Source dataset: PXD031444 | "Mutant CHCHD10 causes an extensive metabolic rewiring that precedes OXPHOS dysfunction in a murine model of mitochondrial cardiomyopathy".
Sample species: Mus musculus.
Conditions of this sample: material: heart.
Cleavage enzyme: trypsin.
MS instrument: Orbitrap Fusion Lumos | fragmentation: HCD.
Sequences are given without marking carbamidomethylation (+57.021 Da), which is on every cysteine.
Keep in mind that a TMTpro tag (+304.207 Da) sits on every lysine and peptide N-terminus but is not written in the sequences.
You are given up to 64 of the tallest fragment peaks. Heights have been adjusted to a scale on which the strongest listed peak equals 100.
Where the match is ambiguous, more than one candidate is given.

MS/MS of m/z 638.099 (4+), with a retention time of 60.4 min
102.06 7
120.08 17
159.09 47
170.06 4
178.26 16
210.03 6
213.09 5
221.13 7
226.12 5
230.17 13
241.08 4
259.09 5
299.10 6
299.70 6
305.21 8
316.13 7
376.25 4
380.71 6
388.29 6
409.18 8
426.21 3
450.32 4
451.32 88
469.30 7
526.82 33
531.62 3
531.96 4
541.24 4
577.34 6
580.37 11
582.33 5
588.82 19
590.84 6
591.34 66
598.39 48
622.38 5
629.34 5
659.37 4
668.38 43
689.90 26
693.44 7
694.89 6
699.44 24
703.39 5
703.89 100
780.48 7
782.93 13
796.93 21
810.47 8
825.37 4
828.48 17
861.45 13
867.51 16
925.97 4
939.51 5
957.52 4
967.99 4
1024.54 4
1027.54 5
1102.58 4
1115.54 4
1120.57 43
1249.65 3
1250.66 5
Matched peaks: 451.32 is y1, 598.39 is y2, 299.70 is y2(2+), 699.44 is y3, 828.48 is y4, 957.52 is y5, 376.25 is b1, 469.30 is b3(2+), 526.82 is b4(2+), 591.34 is b5(2+), 668.38 is b7(2+), 703.89 is b8(2+), 796.93 is b9(2+), 861.45 is b10(2+), 925.97 is b11(2+), 810.47 is y4-H2O, 939.51 is y5-H2O, 582.33 is b5-H2O(2+), 659.37 is b7-H2O(2+), 694.89 is b8-H2O(2+), 967.99 is b12-NH3(2+), 226.12 is int. PGA, 241.08 is int. EE-H2O, 259.09 is int. EE, 316.13 is int. WE, 541.24 is int. PGAWE, 102.06 is immonium E, 120.08 is immonium F, 159.09 is immonium W, 305.21 is tag ion
Best hit: AEKDEPGAWEETFK (prob. 99%)
Mods: only the fixed ones | Formula: C97[13C]21H180N20[15N]6O35 | Precursor neutral mass: 2548.367 Da | Order not shown by the fragments: E2-K3, P6-G7